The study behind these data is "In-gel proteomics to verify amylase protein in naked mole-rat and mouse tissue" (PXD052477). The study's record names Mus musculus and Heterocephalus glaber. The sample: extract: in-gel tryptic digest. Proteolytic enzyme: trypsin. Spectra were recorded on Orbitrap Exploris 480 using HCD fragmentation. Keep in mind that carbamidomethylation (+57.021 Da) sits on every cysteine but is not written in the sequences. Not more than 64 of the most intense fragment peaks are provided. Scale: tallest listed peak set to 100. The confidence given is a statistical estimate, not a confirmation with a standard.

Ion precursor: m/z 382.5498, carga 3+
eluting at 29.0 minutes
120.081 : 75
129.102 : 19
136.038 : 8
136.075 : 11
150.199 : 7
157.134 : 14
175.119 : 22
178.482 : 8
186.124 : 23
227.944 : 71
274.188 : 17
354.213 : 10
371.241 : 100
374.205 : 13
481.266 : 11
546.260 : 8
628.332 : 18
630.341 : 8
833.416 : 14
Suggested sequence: ALKEEGFPVR [0.99]
Formula: C52H84N14O15
Calculated monoisotopic mass: 1144.6241 Da
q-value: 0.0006
Observed mass: 1144.628 Da
Residues the ladder does not order: A1-K3, E4-G6
Explained peaks: {"F immonium": 120.081, "a(2)": 157.134, "y(1)": 175.119, "y(3)++": 186.124, "y(2)": 274.188, "y(3)-NH3": 354.213, "y(3)": 371.241, "b(6)": 628.332, "y(7)": 833.416}